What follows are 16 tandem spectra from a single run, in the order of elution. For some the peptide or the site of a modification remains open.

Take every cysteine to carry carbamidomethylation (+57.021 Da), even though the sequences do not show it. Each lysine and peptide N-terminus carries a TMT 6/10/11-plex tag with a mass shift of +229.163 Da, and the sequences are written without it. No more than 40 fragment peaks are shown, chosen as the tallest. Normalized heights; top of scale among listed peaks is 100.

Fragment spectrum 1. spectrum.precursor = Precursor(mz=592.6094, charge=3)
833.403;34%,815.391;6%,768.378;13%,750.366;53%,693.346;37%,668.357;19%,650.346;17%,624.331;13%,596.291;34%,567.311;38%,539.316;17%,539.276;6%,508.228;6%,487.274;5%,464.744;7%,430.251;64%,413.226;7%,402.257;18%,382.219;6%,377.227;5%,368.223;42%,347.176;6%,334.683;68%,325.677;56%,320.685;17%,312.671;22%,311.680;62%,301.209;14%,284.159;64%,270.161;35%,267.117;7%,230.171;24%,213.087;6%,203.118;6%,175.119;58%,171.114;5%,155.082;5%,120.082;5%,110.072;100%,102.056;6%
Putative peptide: AEHTLM[Oxidation]GPGGS[Phospho]THR
Assignment confidence: strong, 95%
Mods: oxidation on M6 and phosphorylation on S11 | Calculated monoisotopic mass: 1774.8025 Da | Share of listed intensity explained: 71% | Backbone bonds with an ion: 7 of 13 | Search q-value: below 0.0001 | Protein's organism: Mus musculus
Assigned peaks: y1 (175.119) | y3 (413.226) | b1 (301.209) | b2 (430.251) | b3 (567.311) | b3^2 (284.159) | b4 (668.357) | b4^2 (334.683) | b6^2 (464.744) | y5-H3PO4 (539.276) | y6-H3PO4 (596.291) | y7-H3PO4 (693.346) | y7-H3PO4^2 (347.176) | y8-H3PO4 (750.366) | b4-H2O (650.346) | b4-H2O^2 (325.677) | b5-H2O^2 (382.219) | a2 (402.257) | a3 (539.316) | internal GP (155.082) | E immonium (102.056) | H immonium (110.072) | tag ion (230.171)

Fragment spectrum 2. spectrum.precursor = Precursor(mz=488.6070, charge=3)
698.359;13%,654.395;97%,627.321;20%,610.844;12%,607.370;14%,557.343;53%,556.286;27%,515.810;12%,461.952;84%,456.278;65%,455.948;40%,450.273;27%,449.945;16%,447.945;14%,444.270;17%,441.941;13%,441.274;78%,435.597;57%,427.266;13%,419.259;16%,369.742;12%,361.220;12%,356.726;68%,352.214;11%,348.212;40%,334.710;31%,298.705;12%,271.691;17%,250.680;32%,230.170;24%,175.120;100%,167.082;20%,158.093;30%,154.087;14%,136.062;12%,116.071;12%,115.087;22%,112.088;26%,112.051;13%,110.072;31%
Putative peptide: RRTS[Phospho]PPVSVR
Assignment confidence: strong, 95%
Mods: phosphorylation on S4 | Calculated monoisotopic mass: 1462.7973 Da | Share of listed intensity explained: 38% | Backbone bonds with an ion: 5 of 9 | Protein's organism: Mus musculus
Assigned peaks: y1 (175.120) | y3 (361.220) | y5 (557.343) | y6 (654.395) | b2^2 (271.691) | y1-NH3 (158.093) | b4-H3PO4^2 (356.726) | precursor-H3PO4^3 (455.948) | R-NH3 immonium (112.088) | tag ion (230.170)

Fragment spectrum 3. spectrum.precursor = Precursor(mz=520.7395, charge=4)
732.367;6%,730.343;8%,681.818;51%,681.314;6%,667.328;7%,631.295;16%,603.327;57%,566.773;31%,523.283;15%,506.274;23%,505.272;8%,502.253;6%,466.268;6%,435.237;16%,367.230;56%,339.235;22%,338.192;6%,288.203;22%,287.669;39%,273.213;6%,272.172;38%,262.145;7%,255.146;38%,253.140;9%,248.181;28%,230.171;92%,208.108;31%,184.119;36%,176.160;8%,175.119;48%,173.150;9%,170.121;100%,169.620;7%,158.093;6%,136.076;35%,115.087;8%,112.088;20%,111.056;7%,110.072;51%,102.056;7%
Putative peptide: HSS[Phospho]PTEERDEPAYPR
Assignment confidence: moderate, 75%
Other possibilities: HS[Phospho]SPTEERDEPAYPR (very weak, 20%)
Localization is not certain.
Assigned peaks (first sequence): y1 (175.119) | y2 (272.172) | y3 (435.237) | y4 (506.274) | y5 (603.327) | y6 (732.367) | y8^2 (502.253) | y9^2 (566.773) | y10^2 (631.295) | y11^2 (681.818) | y12^2 (730.343) | b1 (367.230) | b1^2 (184.119) | y1-NH3 (158.093) | y2-NH3 (255.146) | b3-H3PO4 (523.283) | b3-H3PO4^2 (262.145) | a1 (339.235) | E immonium (102.056) | H immonium (110.072) | R-NH3 immonium (112.088) | Y immonium (136.076) | tag ion (230.171)

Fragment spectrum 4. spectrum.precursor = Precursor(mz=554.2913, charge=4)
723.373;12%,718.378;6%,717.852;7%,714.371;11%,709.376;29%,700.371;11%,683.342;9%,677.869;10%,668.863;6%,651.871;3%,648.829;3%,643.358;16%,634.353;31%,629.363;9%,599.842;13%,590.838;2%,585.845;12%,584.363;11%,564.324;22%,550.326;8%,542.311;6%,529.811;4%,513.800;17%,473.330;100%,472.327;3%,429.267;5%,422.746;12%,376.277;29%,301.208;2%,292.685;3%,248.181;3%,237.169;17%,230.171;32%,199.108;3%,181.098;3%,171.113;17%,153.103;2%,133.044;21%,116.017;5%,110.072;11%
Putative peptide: AQATSRLS[Phospho]TASCPTPK
Assignment confidence: moderate, 80%
Other possibilities: AQATSRLST[Phospho]ASCPTPK (very weak, 10%)
Localization is not certain.
Protein's organism: Mus musculus
Assigned peaks (first sequence): y1 (376.277) | y2 (473.330) | y2^2 (237.169) | b1 (301.208) | b2 (429.267) | b6^2 (422.746) | b10^2 (648.829) | b8-H3PO4^2 (513.800) | b9-H3PO4^2 (564.324) | b10-H3PO4^2 (599.842) | b11-H3PO4^2 (643.358) | b11-H2O^2 (683.342) | b12-H3PO4^2 (723.373) | internal PT-CO (171.113) | internal PT-H2O (181.098) | internal PT (199.108) | C(cam) immonium (133.044) | tag ion (230.171)

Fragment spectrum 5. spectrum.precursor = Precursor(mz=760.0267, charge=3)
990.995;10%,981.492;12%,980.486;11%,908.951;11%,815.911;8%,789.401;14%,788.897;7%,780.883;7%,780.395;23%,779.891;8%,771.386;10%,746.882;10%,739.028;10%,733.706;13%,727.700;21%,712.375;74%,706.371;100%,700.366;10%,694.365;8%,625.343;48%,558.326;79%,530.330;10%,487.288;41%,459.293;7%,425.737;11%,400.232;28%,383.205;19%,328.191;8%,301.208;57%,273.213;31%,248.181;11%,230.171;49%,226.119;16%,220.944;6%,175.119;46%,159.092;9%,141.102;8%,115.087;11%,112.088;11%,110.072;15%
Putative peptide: AWAPPASSM[Oxidation]ADRS[Phospho]PQPQR
Assignment confidence: moderate, 65%
Other possibilities: AWAPPAS[Phospho]SM[Oxidation]ADRSPQPQR (very weak, 15%); AWAPPASS[Phospho]M[Oxidation]ADRSPQPQR (very weak, 10%)
Localization is not certain.
Protein's organism: Mus musculus
Assigned peaks (first sequence): y1 (175.119) | y3 (400.232) | y5 (625.343) | b1 (301.208) | b2 (487.288) | b3 (558.326) | y3-NH3 (383.205) | y6-H3PO4 (694.365) | y7-H3PO4^2 (425.737) | a1 (273.213) | a2 (459.293) | a3 (530.330) | internal PQ (226.119) | R-NH3 immonium (112.088) | W immonium (159.092) | tag ion (230.171)

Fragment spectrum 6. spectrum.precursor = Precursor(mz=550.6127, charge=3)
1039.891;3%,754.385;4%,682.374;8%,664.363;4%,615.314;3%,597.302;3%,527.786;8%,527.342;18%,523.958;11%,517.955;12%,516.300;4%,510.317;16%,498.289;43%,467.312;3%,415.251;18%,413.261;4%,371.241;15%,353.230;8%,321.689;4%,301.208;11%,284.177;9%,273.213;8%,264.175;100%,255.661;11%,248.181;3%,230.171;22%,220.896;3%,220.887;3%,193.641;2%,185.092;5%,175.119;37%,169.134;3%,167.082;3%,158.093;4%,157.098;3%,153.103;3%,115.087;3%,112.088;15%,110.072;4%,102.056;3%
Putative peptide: ANT[Phospho]PSVEDPVRR
Assignment confidence: strong, 85%
Other possibilities: ANTPS[Phospho]VEDPVRR (very weak, 10%)
Localization is not certain.
Mods: phosphorylation on T3 | Calculated monoisotopic mass: 1648.8137 Da | Share of listed intensity explained: 83% | Backbone bonds with an ion: 6 of 11 | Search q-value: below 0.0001 | Protein's organism: Mus musculus
Assigned peaks (first sequence): y1 (175.119) | y4 (527.342) | y4^2 (264.175) | y5^2 (321.689) | y9^2 (527.786) | b1 (301.208) | b2 (415.251) | y1-NH3 (158.093) | y3-NH3 (413.261) | y4-NH3 (510.317) | y4-NH3^2 (255.661) | y6-NH3 (754.385) | b3-H3PO4 (498.289) | b5-H3PO4 (682.374) | a1 (273.213) | precursor-H3PO4^3 (517.955) | internal PS-CO (157.098) | internal PS-H2O (167.082) | internal PS (185.092) | internal PVR (353.230) | E immonium (102.056) | R-NH3 immonium (112.088) | tag ion (230.171)

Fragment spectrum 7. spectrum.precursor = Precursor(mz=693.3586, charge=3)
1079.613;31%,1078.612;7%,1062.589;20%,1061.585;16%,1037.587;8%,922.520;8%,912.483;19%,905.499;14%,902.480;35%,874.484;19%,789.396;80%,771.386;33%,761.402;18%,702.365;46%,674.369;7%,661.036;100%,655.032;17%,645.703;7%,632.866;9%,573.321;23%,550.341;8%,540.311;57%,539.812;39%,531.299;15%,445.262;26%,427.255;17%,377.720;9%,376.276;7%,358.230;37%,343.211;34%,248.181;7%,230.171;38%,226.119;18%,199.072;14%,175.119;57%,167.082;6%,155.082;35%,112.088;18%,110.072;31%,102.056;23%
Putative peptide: QSQESLPGAVS[Phospho]PLSGRR
Assignment confidence: strong, 90%
Other possibilities: QSQESLPGAVSPLS[Phospho]GRR (very weak, 5%)
Localization is not certain.
Mods: phosphorylation on S11 | Calculated monoisotopic mass: 2077.0520 Da | Share of listed intensity explained: 61% | Backbone bonds with an ion: 8 of 16 | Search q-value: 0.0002 | Protein's organism: Mus musculus
Assigned peaks (first sequence): y1 (175.119) | y6^2 (343.211) | b1 (358.230) | b2 (445.262) | b3 (573.321) | b4 (702.365) | b5 (789.396) | b6 (902.480) | y7-H3PO4^2 (377.720) | y11-H3PO4 (1078.612) | y11-H3PO4^2 (539.812) | b2-H2O (427.255) | b5-H2O (771.386) | a4 (674.369) | a5 (761.402) | a6 (874.484) | internal PG (155.082) | internal PGA (226.119) | E immonium (102.056) | R-NH3 immonium (112.088) | tag ion (230.171)

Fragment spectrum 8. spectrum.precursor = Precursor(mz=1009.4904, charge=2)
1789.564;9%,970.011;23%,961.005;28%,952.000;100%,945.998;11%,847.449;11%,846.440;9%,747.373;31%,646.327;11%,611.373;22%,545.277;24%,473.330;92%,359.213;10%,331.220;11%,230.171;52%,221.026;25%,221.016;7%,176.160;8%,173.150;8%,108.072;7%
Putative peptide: EGETTVNTETSS[Phospho]PK
Assignment confidence: moderate, 65%
Other possibilities: EGETTVNTETS[Phospho]SPK (very weak, 10%); EGETTVNTET[Phospho]SSPK (very weak, 10%); EGETTVNT[Phospho]ETSSPK (very weak, 5%)
Localization is not certain.
Protein's organism: Mus musculus
Assigned peaks (first sequence): y2 (473.330) | b1 (359.213) | b3 (545.277) | b4 (646.327) | b5 (747.373) | b6 (846.440) | a1 (331.220) | tag ion (230.171)

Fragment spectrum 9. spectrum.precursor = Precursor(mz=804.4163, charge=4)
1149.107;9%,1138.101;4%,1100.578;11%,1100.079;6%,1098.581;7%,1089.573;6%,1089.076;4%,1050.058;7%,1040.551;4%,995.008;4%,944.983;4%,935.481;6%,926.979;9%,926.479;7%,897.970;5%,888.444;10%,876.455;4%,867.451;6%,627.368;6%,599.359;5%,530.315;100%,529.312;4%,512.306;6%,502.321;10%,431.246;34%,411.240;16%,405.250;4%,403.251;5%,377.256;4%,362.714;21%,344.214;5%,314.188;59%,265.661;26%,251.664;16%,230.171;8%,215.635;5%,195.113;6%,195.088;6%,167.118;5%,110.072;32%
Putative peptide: NSVPPPPPLHGPPVRPHGPS[Phospho]PTRDALDT
Assignment confidence: strong, 90%
Mods: phosphorylation on S20 | Calculated monoisotopic mass: 3213.6287 Da | Share of listed intensity explained: 57% | Backbone bonds with an ion: 5 of 27 | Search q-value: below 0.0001 | Protein's organism: Mus musculus
Assigned peaks: y8 (888.444) | b1 (344.214) | b2 (431.246) | b3 (530.315) | b4 (627.368) | y17-H3PO4^2 (897.970) | y18-H3PO4^2 (926.479) | y19-H3PO4^2 (995.008) | y21-H3PO4^2 (1100.079) | b3-H2O (512.306) | a2 (403.251) | a3 (502.321) | internal PP-CO (167.118) | internal HG (195.088) | internal PP (195.113) | internal PPPL (405.250) | internal PPPPPL (599.359) | H immonium (110.072) | tag ion (230.171) | y18-H3PO4^2 isotope (926.979) | y21-H3PO4^2 isotope (1100.578)

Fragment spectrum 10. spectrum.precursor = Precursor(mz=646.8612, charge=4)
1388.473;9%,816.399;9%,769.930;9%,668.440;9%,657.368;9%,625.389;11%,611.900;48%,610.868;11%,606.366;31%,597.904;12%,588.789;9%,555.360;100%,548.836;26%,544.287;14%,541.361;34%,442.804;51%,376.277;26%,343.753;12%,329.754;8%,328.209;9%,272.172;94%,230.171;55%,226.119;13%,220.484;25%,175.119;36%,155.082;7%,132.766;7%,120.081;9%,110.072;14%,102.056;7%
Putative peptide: VKPTPQLLPPTDRPM[Oxidation]S[Phospho]PR
Assignment confidence: strong, 85%
Mods: oxidation on M15 and phosphorylation on S16 | Calculated monoisotopic mass: 2583.4014 Da | Share of listed intensity explained: 59% | Backbone bonds with an ion: 7 of 17 | Protein's organism: Mus musculus
Assigned peaks: y1 (175.119) | y2 (272.172) | b2^2 (343.753) | b4^2 (442.804) | b6^2 (555.360) | b7^2 (611.900) | b8^2 (668.440) | internal PQ (226.119) | tag ion (230.171)

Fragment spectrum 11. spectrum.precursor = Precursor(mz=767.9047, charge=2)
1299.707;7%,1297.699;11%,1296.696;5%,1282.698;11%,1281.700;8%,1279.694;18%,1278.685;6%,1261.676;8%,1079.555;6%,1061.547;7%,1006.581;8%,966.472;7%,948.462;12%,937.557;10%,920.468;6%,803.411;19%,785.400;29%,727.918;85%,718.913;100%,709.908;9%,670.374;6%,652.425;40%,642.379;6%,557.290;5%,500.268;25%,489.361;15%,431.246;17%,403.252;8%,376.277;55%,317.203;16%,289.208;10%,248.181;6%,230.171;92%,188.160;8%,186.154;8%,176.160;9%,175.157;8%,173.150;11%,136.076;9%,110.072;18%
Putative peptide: SNS[Phospho]GLDYIK
Assignment confidence: very strong, 99%
Mods: phosphorylation on S3 | Calculated monoisotopic mass: 1533.7846 Da | Share of listed intensity explained: 62% | Backbone bonds with an ion: 6 of 8 | Protein's organism: Mus musculus
Assigned peaks: y1 (376.277) | y2 (489.361) | y3 (652.425) | y6 (937.557) | b1 (317.203) | b2 (431.246) | y7-H3PO4 (1006.581) | b3-H3PO4 (500.268) | b4-H3PO4 (557.290) | b5-H3PO4 (670.374) | b6-H3PO4 (785.400) | b7-H3PO4 (948.462) | b8-H3PO4 (1061.547) | a1 (289.208) | a2 (403.252) | precursor-H3PO4^2 (718.913) | Y immonium (136.076) | tag ion (230.171)

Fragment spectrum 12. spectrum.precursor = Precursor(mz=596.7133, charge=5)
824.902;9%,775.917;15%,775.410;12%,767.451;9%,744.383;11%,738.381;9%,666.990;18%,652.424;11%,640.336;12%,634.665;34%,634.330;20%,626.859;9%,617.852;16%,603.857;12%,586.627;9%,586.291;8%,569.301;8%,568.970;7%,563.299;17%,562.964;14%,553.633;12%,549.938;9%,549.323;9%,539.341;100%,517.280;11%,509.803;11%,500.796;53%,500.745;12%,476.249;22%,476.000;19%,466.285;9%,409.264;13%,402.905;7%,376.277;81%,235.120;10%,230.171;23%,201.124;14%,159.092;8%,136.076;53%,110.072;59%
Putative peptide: TKENS[Phospho]PHWEHVDLTDIYK
Assignment confidence: very strong, 99%
Mods: phosphorylation on S5 | Calculated monoisotopic mass: 2978.5148 Da | Share of listed intensity explained: 64% | Backbone bonds with an ion: 8 of 17 | Protein's organism: Mus musculus
Assigned peaks: y1 (376.277) | y2 (539.341) | y3 (652.424) | y4 (767.451) | b3^2 (409.264) | b4^2 (466.285) | b9^3 (549.938) | b12^3 (666.990) | b5-H3PO4^2 (500.796) | b6-H3PO4^2 (549.323) | b7-H3PO4^2 (617.852) | b9-H3PO4^2 (775.410) | internal PH (235.120) | H immonium (110.072) | Y immonium (136.076) | W immonium (159.092) | tag ion (230.171) | b9-H3PO4^2 isotope (775.917)

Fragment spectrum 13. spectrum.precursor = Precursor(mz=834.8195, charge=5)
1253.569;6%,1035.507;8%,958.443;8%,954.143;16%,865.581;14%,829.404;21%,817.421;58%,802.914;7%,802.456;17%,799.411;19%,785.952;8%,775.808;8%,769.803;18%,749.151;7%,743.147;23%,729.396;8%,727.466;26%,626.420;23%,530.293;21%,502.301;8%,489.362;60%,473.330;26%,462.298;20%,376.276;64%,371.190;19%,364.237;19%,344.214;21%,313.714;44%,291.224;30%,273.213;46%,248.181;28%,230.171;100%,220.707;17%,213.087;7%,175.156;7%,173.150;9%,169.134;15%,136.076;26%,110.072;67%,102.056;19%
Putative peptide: NWPSDEM[Oxidation]PDFPKSDDSKSSS[Phospho]PEPVTHLK
Assignment confidence: very weak, 25%
Other possibilities: NWPSDEM[Oxidation]PDFPKS[Phospho]DDSKSSSPEPVTHLK (very weak, 15%); NWPSDEM[Oxidation]PDFPKSDDS[Phospho]KSSSPEPVTHLK (very weak, 15%); NWPSDEM[Oxidation]PDFPKSDDSKSS[Phospho]SPEPVTHLK (very weak, 15%)
Localization is not certain.
Assigned peaks (first sequence): y1 (376.276) | y2 (489.362) | y3 (626.420) | y3^2 (313.714) | y4 (727.466) | y4^2 (364.237) | y6^2 (462.298) | b1 (344.214) | b2 (530.293) | b5 (829.404) | b6 (958.443) | b9-CH4SO (1253.569) | a2 (502.301) | internal PD (213.087) | E immonium (102.056) | H immonium (110.072) | tag ion (230.171)

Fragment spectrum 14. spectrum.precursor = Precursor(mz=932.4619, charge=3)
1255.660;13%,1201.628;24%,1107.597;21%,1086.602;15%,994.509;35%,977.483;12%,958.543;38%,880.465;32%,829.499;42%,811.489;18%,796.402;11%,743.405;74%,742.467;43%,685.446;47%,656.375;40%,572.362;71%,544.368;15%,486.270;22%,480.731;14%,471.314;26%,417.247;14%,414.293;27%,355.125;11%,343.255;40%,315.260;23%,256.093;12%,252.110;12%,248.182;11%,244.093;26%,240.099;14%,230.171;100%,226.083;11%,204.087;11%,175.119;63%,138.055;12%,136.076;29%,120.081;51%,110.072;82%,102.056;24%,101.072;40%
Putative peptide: LAGTLGSEQDQNFLNHSGIS[Phospho]LER
Assignment confidence: very strong, 99%
Mods: phosphorylation on S20 | Calculated monoisotopic mass: 2794.3490 Da | Share of listed intensity explained: 87% | Backbone bonds with an ion: 12 of 22 | Protein's organism: Mus musculus
Assigned peaks: y1 (175.119) | y3 (417.247) | b1 (343.255) | b2 (414.293) | b3 (471.314) | b4 (572.362) | b5 (685.446) | b6 (742.467) | b7 (829.499) | b8 (958.543) | b9 (1086.602) | b10 (1201.628) | y4-H3PO4 (486.270) | y6-H3PO4 (656.375) | y7-H3PO4 (743.405) | y8-H3PO4 (880.465) | y9-H3PO4 (994.509) | y10-H3PO4 (1107.597) | b7-H2O (811.489) | a1 (315.260) | a4 (544.368) | internal QD (244.093) | internal NH (252.110) | Q immonium (101.072) | E immonium (102.056) | H immonium (110.072) | F immonium (120.081) | tag ion (230.171)

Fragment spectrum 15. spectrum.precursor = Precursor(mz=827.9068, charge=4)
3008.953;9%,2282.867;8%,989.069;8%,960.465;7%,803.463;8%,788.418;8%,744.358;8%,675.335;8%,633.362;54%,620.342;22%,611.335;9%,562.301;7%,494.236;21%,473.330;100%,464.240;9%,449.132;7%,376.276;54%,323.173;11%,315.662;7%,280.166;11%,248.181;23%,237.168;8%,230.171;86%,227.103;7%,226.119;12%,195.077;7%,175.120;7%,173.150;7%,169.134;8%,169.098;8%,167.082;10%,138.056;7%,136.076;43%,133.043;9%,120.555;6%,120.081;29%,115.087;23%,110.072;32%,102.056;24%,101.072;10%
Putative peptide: SM[Oxidation]PNLGDEM[Oxidation]LS[Phospho]PITLEPPQNGLCPK
Assignment confidence: moderate, 80%
Other possibilities: SM[Oxidation]PNLGDEM[Oxidation]LSPIT[Phospho]LEPPQNGLCPK (very weak, 10%)
Localization is not certain.
Protein's organism: Mus musculus
Assigned peaks (first sequence): y1 (376.276) | y2 (473.330) | y2^2 (237.168) | y3 (633.362) | y5 (803.463) | y9^2 (620.342) | b2 (464.240) | b4 (675.335) | b5 (788.418) | b7 (960.465) | b4-CH4SO (611.335) | internal PPQ (323.173) | internal GDEM[Oxidation] (449.132) | internal PPQNG (494.236) | Q immonium (101.072) | E immonium (102.056) | C(cam) immonium (133.043) | tag ion (230.171)

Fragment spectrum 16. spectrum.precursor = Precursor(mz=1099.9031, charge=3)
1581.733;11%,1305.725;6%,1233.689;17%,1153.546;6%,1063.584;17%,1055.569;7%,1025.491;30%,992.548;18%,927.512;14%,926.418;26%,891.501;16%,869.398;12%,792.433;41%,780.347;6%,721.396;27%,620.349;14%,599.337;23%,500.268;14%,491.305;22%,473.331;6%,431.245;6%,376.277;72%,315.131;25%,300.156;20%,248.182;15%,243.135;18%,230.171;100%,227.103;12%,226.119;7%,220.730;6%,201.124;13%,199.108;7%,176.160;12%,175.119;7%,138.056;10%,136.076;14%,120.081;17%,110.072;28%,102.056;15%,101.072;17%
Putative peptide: SNS[Phospho]VTAGVQADLELEGLAGLATVATEDK
Assignment confidence: very strong, 98%
Mods: phosphorylation on S3 | Calculated monoisotopic mass: 3296.6794 Da | Share of listed intensity explained: 81% | Backbone bonds with an ion: 15 of 27 | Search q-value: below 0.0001 | Protein's organism: Mus musculus
Assigned peaks: y1 (376.277) | y2 (491.305) | y3 (620.349) | y4 (721.396) | y5 (792.433) | y6 (891.501) | y7 (992.548) | y8 (1063.584) | y10 (1233.689) | b2 (431.245) | b6 (869.398) | b7 (926.418) | b8 (1025.491) | b9 (1153.546) | b13 (1581.733) | b3-H3PO4 (500.268) | b4-H3PO4 (599.337) | b5-H2O (780.347) | b8-H3PO4 (927.512) | b9-H3PO4 (1055.569) | internal VT (201.124) | internal LE (243.135) | internal ADL (300.156) | internal QAD (315.131) | Q immonium (101.072) | E immonium (102.056) | tag ion (230.171)

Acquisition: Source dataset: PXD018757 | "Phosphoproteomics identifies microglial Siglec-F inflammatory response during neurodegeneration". The sample was prepared from Mus musculus. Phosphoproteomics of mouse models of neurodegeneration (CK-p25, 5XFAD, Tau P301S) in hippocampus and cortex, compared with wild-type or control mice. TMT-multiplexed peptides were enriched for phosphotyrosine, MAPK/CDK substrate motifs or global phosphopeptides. The proteins had been digested by trypsin. Fragmentation technique: HCD.